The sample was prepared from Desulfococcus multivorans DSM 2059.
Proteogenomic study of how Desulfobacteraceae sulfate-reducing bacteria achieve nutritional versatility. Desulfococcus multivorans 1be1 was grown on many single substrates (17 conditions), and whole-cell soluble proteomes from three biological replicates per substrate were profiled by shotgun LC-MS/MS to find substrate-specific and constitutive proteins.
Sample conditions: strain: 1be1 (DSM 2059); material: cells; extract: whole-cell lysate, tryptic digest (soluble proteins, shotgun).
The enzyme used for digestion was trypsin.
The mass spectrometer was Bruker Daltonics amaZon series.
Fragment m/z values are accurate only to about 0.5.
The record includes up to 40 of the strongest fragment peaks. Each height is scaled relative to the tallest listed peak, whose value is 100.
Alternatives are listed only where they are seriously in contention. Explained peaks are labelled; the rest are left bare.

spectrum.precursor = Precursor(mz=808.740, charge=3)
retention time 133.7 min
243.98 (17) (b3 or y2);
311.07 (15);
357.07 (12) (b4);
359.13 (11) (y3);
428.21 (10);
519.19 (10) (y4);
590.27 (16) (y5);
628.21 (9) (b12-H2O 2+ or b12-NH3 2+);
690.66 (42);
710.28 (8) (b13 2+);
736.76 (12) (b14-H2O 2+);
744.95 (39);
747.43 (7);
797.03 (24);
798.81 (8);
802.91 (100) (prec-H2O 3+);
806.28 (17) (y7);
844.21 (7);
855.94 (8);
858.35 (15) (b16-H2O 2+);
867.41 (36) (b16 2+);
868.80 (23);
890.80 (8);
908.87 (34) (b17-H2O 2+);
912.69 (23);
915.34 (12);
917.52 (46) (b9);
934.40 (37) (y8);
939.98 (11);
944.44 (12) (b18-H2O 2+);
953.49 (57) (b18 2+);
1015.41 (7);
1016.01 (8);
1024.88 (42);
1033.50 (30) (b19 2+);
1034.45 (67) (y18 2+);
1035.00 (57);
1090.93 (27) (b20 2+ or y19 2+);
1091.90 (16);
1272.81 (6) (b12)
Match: EGGIPGYDKIELFAQDTAC[Carbamidomethyl]DPK
Confidence: secure, 99%
Modifications: carbamidomethylation on C19; Theoretical neutral mass: 2423.1315 Da; Backbone bonds with an ion: 10 of 21; Protein's organism: Desulfococcus multivorans; Precursor neutral mass: 2423.198 Da; Order not fixed by the main ion series: E1-I4, P5-K9, I10-L12, D20-K22